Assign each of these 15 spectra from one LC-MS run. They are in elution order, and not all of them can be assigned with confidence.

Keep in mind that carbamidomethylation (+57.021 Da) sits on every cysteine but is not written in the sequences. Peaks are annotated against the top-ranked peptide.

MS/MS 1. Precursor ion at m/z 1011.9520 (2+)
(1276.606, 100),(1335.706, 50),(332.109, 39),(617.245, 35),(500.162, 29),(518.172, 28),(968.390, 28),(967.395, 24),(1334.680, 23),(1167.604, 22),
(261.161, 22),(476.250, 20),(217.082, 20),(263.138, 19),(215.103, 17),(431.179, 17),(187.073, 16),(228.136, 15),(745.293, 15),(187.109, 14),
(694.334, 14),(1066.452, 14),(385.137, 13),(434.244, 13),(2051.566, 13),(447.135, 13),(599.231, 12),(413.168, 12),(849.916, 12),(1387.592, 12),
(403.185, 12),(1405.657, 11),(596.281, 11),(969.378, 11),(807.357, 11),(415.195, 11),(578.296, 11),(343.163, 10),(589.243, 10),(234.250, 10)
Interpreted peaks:
m/z 434.244: y4
m/z 578.296: y6 +GS
m/z 807.357: y8 +DN
m/z 967.395: y9 +C
m/z 1066.452: y10 +V
m/z 1276.606: y12 +PL
m/z 187.073: b2 +AD
m/z 518.172: b5 +SED
m/z 617.245: b6 +V
m/z 745.293: b7 +Q
m/z 694.334: y13-17(2+)
m/z 385.137: b4-18
m/z 500.162: b5-18
m/z 599.231: b6-18
m/z 589.243: a6
m/z 187.109: internal DV-28
m/z 215.103: internal DV
m/z 217.082: internal SE
m/z 228.136: internal VQ
m/z 332.109: internal DSE
m/z 343.163: internal DVQ
m/z 431.179: internal SEDV
m/z 447.135: internal DSED
Interpretation: ADSEDVQPLVCDNGSGMVK as its M+2 isotope
ID confidence: almost certain, 98%
Modifications: only the fixed ones
Molecular formula: C81H133N23O33S2
Order not shown by the fragments: A1-D2, S3-D5, P8-L9, D12-N13, G14-S15, G16-K19

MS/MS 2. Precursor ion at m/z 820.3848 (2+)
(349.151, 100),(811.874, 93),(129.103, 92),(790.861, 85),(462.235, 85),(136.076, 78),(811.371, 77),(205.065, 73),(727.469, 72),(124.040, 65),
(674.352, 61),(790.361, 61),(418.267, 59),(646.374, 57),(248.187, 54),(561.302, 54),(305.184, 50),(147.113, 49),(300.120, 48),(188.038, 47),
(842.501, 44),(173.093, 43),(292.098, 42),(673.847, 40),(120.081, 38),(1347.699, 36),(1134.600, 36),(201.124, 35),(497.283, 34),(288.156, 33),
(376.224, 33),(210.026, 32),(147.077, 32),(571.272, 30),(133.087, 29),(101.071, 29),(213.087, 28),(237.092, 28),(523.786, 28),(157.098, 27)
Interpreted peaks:
m/z 147.113: y1 +K
m/z 305.184: y3 +SA
m/z 418.267: y4 +L
m/z 727.469: y7 +PVI
m/z 842.501: y8 +D
m/z 1134.600: y10 +YE
m/z 673.847: y12(2+) +PD
m/z 205.065: b2 +GM(+15.99)
m/z 292.098: b3 +S
m/z 129.103: y1-18
m/z 201.124: y2-17
m/z 288.156: y3-17
m/z 300.120: internal SPD
m/z 136.076: imm(Y)
m/z 674.352: y12(2+) isotope
Interpretation: GM(+15.99)SPDYEDPVILSAK as its M+2 isotope
ID confidence: highly likely, 90%
Modifications: oxidation on M2
Molecular formula: C71H112N16O26S
Order not shown by the fragments: G1-M2, P4-D5, Y6-E7, P9-I11, S13-A14

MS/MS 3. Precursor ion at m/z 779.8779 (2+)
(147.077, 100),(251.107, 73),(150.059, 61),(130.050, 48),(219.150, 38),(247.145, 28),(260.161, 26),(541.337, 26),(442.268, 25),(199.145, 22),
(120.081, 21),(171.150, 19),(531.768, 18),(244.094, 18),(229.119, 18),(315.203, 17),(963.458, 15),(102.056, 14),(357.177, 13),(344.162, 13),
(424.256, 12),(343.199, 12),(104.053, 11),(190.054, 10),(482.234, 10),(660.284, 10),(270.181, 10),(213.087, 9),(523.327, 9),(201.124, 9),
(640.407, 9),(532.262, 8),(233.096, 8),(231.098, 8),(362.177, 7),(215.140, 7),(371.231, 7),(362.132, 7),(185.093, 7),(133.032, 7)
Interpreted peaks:
m/z 150.059: y1 +M
m/z 251.107: y2 +T
m/z 247.145: b2 +FV
m/z 233.096: y2-18
m/z 362.132: y3-18
m/z 963.458: b9-18
m/z 219.150: a2
m/z 102.056: imm(E)
m/z 104.053: imm(M)
m/z 120.081: imm(F)
Interpretation: FVANTSPYTVVETM
ID confidence: about even, 60%
Lower-ranked matches: other - about even, 40%

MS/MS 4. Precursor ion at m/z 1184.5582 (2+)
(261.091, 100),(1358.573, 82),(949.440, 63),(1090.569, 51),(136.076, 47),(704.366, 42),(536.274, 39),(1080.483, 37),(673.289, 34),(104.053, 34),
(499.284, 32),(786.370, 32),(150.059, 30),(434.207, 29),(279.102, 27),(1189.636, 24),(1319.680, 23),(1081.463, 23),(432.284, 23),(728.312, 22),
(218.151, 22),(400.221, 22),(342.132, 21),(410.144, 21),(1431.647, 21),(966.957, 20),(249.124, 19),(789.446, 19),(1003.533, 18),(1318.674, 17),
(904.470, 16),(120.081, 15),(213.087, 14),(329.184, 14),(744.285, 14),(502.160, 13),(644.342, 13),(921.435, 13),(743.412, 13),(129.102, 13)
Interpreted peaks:
m/z 218.151: y2 +AK
m/z 432.284: y4 +TI
m/z 789.446: y8
m/z 904.470: y9 +D
m/z 1003.533: y10 +V
m/z 1090.569: y11 +S
m/z 1189.636: y12 +V
m/z 1318.674: y13 +E
m/z 966.957: y18(2+)
m/z 249.124: b2 +FT
m/z 129.102: y1-18
m/z 502.160: internal PEDC
m/z 744.285: internal PEDCIE
m/z 120.081: imm(F)
m/z 1319.680: y13 isotope
Interpretation: FTAN(+0.98)PEDCIEVSVDGSNVTIAK as its M+1 isotope
ID confidence: more likely than not, 75%
Lower-ranked matches: FTANPEDCIEVSVDGSNVTIAK as its M+2 isotope - less likely, 15%

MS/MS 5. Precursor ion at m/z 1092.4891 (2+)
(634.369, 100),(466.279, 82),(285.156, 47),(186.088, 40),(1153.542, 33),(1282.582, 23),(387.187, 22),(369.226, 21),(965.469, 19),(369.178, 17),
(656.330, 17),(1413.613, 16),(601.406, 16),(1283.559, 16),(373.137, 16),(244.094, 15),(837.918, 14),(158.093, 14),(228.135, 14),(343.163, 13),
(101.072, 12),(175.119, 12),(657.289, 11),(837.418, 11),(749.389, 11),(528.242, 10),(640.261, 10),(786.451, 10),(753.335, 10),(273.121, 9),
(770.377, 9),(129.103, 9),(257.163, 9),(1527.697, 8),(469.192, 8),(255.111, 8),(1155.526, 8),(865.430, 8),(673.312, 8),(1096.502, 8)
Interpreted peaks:
m/z 175.119: y1 +R
m/z 369.226: y3 +PP
m/z 466.279: y4 +P
m/z 634.369: y6 +PA
m/z 749.389: y7 +D
m/z 965.469: y9 +TD
m/z 1096.502: y10 +M
m/z 1153.542: y11 +G
m/z 1282.582: y12 +E
m/z 1413.613: y13 +M
m/z 186.088: b2 +NA
m/z 285.156: b3 +V
m/z 528.242: b5 +QD
m/z 657.289: b6 +E
m/z 770.377: b7 +L
m/z 640.261: b6-17
m/z 753.335: b7-17
m/z 158.093: a2
m/z 257.163: a3
m/z 228.135: internal VQ
m/z 244.094: internal QD
m/z 343.163: internal VQD
m/z 373.137: internal QDE
m/z 101.072: imm(Q)
Interpretation: NAVQDELMEGMTDDPAPPPR as its M+1 isotope
ID confidence: almost certain, 99%
Modifications: none
Molecular formula: C90H143N25O34S2
Order not shown by the fragments: N1-A2, Q4-D5, T12-D13, P15-A16

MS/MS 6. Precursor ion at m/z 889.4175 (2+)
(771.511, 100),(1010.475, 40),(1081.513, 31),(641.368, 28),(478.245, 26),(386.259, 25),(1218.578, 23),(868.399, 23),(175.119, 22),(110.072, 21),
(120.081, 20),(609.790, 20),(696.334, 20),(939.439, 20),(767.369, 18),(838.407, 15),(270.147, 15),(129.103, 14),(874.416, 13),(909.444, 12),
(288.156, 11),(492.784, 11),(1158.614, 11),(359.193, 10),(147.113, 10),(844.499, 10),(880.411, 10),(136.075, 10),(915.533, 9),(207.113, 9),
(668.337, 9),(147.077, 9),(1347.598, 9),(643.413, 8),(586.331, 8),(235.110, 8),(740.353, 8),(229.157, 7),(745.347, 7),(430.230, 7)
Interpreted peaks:
m/z 175.119: y1 +R
m/z 478.245: y4 +TAM
m/z 868.399: y8
m/z 939.439: y9 +A
m/z 1010.475: y10 +A
m/z 1081.513: y11 +A
m/z 1218.578: y12 +H
m/z 609.790: y12(2+)
m/z 745.347: y15(2+) +AAE
m/z 288.156: b3 +SSL
m/z 359.193: b4 +A
m/z 430.230: b5 +A
m/z 696.334: b7 +EH
m/z 767.369: b8 +A
m/z 838.407: b9 +A
m/z 909.444: b10 +A
m/z 270.147: b3-18
m/z 147.077: a2
m/z 668.337: a7
m/z 880.411: parent-17(2+)
m/z 110.072: imm(H)
m/z 120.081: imm(F)
Interpretation: SSLAAEHAAAGAFDTAMR as its M+1 isotope
ID confidence: highly likely, 90%
Modifications: none
Molecular formula: C74H117N23O26S
Order not shown by the fragments: S1-L3, G11-D14, T15-M17

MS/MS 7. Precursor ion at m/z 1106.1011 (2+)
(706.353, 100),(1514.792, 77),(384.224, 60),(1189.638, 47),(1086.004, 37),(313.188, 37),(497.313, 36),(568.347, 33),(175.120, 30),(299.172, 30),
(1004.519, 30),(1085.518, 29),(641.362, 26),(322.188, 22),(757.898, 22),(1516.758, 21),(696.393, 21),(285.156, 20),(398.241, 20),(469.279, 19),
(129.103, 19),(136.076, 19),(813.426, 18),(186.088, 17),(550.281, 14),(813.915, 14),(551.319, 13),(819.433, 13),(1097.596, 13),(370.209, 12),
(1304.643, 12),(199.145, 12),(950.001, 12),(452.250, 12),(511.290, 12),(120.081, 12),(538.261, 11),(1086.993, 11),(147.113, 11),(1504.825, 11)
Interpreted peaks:
m/z 175.120: y1 +R
m/z 322.188: y2 +F
m/z 538.261: y4 +SE
m/z 706.353: y6 +PA
m/z 819.433: y7 +I
m/z 1004.519: y9 +GQ
m/z 1189.638: y11 +GK
m/z 1304.643: y12 +D
m/z 1514.792: y14 +PI
m/z 757.898: y14(2+)
m/z 199.145: b2 +VV
m/z 313.188: b3 +N
m/z 384.224: b4 +A
m/z 497.313: b5 +L
m/z 568.347: b6 +A
m/z 696.393: b7 +Q
m/z 1504.825: b15
m/z 813.426: y15-17(2+)
m/z 551.319: b6-17
m/z 186.088: internal NA
m/z 285.156: internal VNA
m/z 299.172: internal NAL
m/z 370.209: internal NALA
m/z 398.241: internal VNAL
m/z 511.290: internal PIDGK
m/z 120.081: imm(F)
Interpretation: VVNALAQPIDGKGQIPASEFR as its M+1 isotope
ID confidence: almost certain, 99%
Modifications: none
Molecular formula: C98H160N28O30
Order not shown by the fragments: P8-I9, G11-K12, G13-Q14, P16-A17, S18-E19

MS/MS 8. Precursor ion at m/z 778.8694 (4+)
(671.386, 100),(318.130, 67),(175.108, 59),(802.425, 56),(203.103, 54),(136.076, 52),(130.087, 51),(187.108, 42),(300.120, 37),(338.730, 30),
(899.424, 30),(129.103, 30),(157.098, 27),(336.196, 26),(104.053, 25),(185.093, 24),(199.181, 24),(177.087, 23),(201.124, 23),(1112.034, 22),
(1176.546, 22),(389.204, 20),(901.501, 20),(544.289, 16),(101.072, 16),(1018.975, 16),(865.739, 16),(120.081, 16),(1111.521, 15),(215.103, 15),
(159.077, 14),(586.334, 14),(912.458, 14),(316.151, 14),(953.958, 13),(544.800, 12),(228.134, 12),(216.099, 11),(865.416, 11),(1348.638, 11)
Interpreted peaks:
m/z 671.386: y6
m/z 336.196: y6(2+)
m/z 802.425: y7 +M
m/z 901.501: y8 +V
m/z 953.958: y17(2+)
m/z 1111.521: y20(2+) +SVE
m/z 865.416: y24(3+)
m/z 203.103: b2 +TT
m/z 318.130: b3 +D
m/z 129.103: y1-18
m/z 130.087: y1-17
m/z 185.093: b2-18
m/z 300.120: b3-18
m/z 175.108: a2
m/z 159.077: internal TG
m/z 187.108: internal SV
m/z 201.124: internal VT
m/z 215.103: internal DV
m/z 216.099: internal TN
m/z 316.151: internal TDV
m/z 104.053: imm(M)
Interpretation: TTDVTGSVESVETDKGEETNMVMPGDRVK as its M+1 isotope
ID confidence: highly likely, 90%
Modifications: none
Molecular formula: C126H211N35O52S2
Order not shown by the fragments: V4-T5, G6-E9, S10-E12, T13-M21, P24-K29

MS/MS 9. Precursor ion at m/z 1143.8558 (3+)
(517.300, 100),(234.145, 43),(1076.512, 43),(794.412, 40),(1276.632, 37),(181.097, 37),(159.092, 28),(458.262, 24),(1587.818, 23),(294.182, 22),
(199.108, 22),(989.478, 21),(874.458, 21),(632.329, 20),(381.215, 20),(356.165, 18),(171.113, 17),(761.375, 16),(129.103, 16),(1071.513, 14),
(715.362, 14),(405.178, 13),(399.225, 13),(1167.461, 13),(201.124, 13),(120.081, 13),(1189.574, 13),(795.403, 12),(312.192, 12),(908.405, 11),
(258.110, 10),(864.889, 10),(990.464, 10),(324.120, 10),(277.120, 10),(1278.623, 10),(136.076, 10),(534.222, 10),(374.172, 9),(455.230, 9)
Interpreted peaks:
m/z 234.145: y2 +SK
m/z 517.300: y5 +PSV
m/z 632.329: y6 +D
m/z 761.375: y7 +E
m/z 874.458: y8 +L
m/z 989.478: y9 +D
m/z 1076.512: y10 +S
m/z 1276.632: y12 +SL
m/z 1587.818: y15 +PTI
m/z 794.412: y15(2+)
m/z 277.120: b2 +FE
m/z 405.178: b3 +Q
m/z 534.222: b4 +E
m/z 1167.461: b10
m/z 129.103: y1-18
m/z 171.113: internal PT-28
m/z 181.097: internal PT-18
m/z 199.108: internal PT
m/z 201.124: internal IS
m/z 258.110: internal EQ
m/z 294.182: internal PTI-18
m/z 312.192: internal PTI
m/z 399.225: internal PTIS
m/z 120.081: imm(F)
m/z 159.092: imm(W)
Interpretation: FEQEDGM(+15.99)SNLWEETGAPTISLSDLEDPSVSK as its M+2 isotope
ID confidence: highly likely, 90%
Modifications: oxidation on M7
Molecular formula: C146H223N35O58S
Order not shown by the fragments: F1-E2, D5-L10, W11-A16, P17-I19, S20-L21, P27-V29, S30-K31

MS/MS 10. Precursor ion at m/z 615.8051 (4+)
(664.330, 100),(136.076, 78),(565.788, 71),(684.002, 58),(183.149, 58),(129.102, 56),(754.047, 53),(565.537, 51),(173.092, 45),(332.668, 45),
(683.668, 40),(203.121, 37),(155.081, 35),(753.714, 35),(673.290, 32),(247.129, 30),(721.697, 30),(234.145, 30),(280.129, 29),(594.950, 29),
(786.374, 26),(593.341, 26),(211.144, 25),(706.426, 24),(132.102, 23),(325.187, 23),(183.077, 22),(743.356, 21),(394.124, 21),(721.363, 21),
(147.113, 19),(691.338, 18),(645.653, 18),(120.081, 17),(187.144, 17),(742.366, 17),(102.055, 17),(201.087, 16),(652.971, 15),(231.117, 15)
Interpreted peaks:
m/z 147.113: y1 +K
m/z 234.145: y2 +S
m/z 664.330: y6
m/z 332.668: y6(2+)
m/z 645.653: y17(3+)
m/z 684.002: y18(3+) +N(+0.98)
m/z 721.697: y19(3+) +L
m/z 754.047: y20(3+) +P
m/z 201.087: b2 +EA
m/z 129.102: y1-18
m/z 183.077: b2-18
m/z 280.129: b3-18
m/z 102.055: a1
m/z 173.092: a2
m/z 120.081: imm(F)
Interpretation: EAPLN(+0.98)AEQREEGEKTIPGEFSK
ID confidence: about even, 45%
Lower-ranked matches: EAPLNAEQREEGEKTIPGEFSK as its M+1 isotope - less likely, 30%; EAPLNAEQ(+0.98)REEGEKTIPGEFSK - less likely, 10%

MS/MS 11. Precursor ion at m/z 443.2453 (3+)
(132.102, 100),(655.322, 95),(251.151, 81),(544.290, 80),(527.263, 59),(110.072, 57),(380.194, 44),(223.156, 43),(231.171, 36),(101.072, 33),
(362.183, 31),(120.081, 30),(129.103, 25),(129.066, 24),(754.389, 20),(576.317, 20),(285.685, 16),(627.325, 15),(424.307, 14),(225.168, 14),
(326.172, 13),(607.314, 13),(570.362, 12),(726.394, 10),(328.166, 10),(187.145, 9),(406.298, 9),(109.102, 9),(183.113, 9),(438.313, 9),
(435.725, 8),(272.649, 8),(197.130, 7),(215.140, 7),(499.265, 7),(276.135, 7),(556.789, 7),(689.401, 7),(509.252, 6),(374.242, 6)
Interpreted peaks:
m/z 435.725: y7(2+)
m/z 556.789: y9(2+) +LE
m/z 607.314: y10(2+) +T
m/z 215.140: b2 +LT
m/z 362.183: b6(2+)
m/z 129.103: y1-18
m/z 197.130: b2-18
m/z 576.317: b5-18
m/z 187.145: a2
m/z 110.072: imm(H)
Interpretation: LTLEHEATREK as its M+1 isotope
ID confidence: less likely, 25%
Lower-ranked matches: other - more likely than not, 75%

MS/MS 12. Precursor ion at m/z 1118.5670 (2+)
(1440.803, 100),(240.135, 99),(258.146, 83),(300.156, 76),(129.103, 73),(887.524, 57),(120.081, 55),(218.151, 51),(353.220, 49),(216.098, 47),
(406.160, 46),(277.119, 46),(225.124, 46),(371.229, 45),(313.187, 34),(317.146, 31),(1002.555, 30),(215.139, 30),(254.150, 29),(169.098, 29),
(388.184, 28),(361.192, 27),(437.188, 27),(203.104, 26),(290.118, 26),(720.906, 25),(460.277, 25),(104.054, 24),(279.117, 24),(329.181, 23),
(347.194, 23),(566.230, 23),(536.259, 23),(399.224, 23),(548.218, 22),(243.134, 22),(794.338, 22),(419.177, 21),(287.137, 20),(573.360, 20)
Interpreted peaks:
m/z 218.151: y2 +AK
m/z 347.194: y3 +E
m/z 460.277: y4 +L
m/z 573.360: y5 +L
m/z 887.524: y8 +GEK
m/z 1002.555: y9 +D
m/z 1440.803: y13
m/z 720.906: y13(2+)
m/z 258.146: b3 +VSA
m/z 536.259: b5 +MF
m/z 794.338: b7 +EE
m/z 129.103: y1-18
m/z 329.181: y3-18
m/z 169.098: b2-18
m/z 240.135: b3-18
m/z 215.139: internal LE-28
m/z 225.124: internal LE-18
m/z 243.134: internal LE
m/z 277.119: internal FE
m/z 279.117: internal MF
m/z 290.118: internal SAM
m/z 353.220: internal EKL-18
m/z 371.229: internal EKL
m/z 399.224: internal LIDG
m/z 406.160: internal FEE
m/z 437.188: internal SAMF
m/z 104.054: imm(M)
m/z 120.081: imm(F)
Interpretation: VSAMFEEPDLIDGEKLLEAK as its M+2 isotope
ID confidence: highly likely, 90%
Modifications: none
Molecular formula: C99H160N22O34S
Order not shown by the fragments: V1-A3, M4-F5, P8-I11, G13-K15, A19-K20

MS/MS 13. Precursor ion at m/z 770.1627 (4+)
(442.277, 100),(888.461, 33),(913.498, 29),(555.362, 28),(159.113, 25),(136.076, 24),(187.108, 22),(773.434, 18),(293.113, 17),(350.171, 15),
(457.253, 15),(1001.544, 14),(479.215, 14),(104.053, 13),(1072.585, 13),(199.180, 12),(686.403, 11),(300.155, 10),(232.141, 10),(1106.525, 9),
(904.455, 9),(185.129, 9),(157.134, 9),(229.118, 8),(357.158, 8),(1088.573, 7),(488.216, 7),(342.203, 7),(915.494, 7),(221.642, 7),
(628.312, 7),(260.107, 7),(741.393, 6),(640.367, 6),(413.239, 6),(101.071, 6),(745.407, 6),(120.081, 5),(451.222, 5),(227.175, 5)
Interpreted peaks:
m/z 745.407: y7
m/z 913.498: y9 +PA
m/z 457.253: y9(2+)
m/z 227.175: b2 +LI
m/z 342.203: b3 +D
m/z 640.367: b6 +LAN
m/z 199.180: a2
m/z 101.071: imm(Q)
m/z 104.053: imm(M)
Interpretation: LIDLANPNAQTIDALMQLDLPAGVDVEVK as its M+1 isotope
ID confidence: about even, 60%
Lower-ranked matches: other - about even, 40%

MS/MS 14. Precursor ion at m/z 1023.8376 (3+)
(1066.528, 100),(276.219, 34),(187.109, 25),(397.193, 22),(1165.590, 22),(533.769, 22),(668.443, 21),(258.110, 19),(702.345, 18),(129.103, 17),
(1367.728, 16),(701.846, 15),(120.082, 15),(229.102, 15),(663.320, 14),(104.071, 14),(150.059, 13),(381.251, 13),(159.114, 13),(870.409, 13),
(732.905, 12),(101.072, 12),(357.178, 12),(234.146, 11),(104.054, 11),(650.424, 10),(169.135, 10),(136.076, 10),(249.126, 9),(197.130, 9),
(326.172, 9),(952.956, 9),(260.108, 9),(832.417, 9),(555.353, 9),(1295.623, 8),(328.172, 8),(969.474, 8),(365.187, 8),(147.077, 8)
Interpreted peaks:
m/z 234.146: y2 +SK
m/z 365.187: y3 +M
m/z 870.409: y8
m/z 969.474: y9 +V
m/z 1066.528: y10 +P
m/z 533.769: y10(2+)
m/z 1165.590: y11 +V
m/z 832.417: b7
m/z 701.846: b13(2+)
m/z 129.103: y1-18
m/z 260.108: internal GAM
m/z 326.172: internal EVP
m/z 357.178: internal QEV
m/z 101.072: imm(Q)
m/z 104.054: imm(M)
m/z 120.082: imm(F)
m/z 702.345: b13(2+) isotope
Interpretation: IKEEQGFVAEAAELMQEVPVETFGAMSK as its M+1 isotope
ID confidence: highly likely, 85%
Lower-ranked matches: other - less likely, 15%
Modifications: none
Molecular formula: C135H214N32O45S2
Order not shown by the fragments: I1-F7, V8-E13, L14-E17, E21-A25, S27-K28

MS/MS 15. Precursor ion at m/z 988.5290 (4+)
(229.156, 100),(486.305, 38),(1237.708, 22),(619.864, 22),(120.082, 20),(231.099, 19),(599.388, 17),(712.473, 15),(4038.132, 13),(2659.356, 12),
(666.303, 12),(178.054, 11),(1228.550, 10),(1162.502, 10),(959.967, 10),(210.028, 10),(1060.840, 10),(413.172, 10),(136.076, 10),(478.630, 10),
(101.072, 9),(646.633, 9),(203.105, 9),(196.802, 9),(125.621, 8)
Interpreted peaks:
m/z 486.305: y4
m/z 599.388: y5 +L
m/z 712.473: y6 +I
m/z 1237.708: y11
Interpretation: SSSISVAEVATTALSNLLLDPELAEEAPAEDIILPLTR as its M+2 isotope
ID confidence: about even, 55%
Lower-ranked matches: SSSISVAEVATTALSN(+0.98)LLLDPELAEEAPAEDIILPLTR as its M+1 isotope - less likely, 5%; other - about even, 40%

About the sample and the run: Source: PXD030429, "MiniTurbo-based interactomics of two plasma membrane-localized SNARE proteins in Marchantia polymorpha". The sample is from Marchantia polymorpha. The digesting enzyme was trypsin. The peptide ions were fragmented by HCD; the mass spectrometer was Q Exactive.